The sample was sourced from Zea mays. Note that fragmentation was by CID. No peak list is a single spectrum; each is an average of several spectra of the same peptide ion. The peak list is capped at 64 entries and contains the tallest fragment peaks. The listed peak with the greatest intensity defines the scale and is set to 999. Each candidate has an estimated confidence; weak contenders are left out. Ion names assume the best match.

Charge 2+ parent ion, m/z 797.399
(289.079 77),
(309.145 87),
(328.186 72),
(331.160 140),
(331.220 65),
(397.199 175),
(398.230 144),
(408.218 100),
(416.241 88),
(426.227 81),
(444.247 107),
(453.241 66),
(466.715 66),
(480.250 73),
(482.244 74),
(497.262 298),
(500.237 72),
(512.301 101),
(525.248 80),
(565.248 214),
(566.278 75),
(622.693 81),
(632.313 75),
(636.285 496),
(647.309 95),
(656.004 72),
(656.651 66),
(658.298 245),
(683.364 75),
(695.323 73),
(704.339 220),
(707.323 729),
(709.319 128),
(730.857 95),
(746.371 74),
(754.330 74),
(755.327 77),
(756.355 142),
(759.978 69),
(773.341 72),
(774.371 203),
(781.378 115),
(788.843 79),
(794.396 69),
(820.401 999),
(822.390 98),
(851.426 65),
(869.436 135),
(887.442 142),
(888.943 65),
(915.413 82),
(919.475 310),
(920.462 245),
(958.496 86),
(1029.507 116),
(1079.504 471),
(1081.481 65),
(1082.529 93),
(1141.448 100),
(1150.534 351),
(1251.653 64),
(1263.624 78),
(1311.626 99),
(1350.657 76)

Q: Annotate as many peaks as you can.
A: b4 331.160, a5 416.241, b5-H2O 426.227, b5 444.247, b6-H2O 497.262, y5 565.248, y12²⁺ 632.313, y6 636.285, y14-H2O²⁺ 695.323, y14²⁺ 704.339, y7 707.323, a8 746.371, b8-H2O 756.355, b8 774.371, y8 820.401, b9-H2O 869.436, b9 887.442, y9 919.475, b10 958.496, b11 1029.507, y10 1079.504, y11 1150.534, y12 1263.624, y13 1350.657

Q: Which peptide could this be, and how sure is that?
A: SVGSLAC[Carbamidomethyl]VIAASESSR (99%)

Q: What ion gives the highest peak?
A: That peak, m/z 820.401, is y8: the last 8 residues (IAASESSR), charge 1+.

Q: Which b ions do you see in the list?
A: b4, b5, b8, b9, b10 and b11.

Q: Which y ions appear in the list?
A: y5, y6, y7, y8, y9, y10, y11, y12, y13 and y14.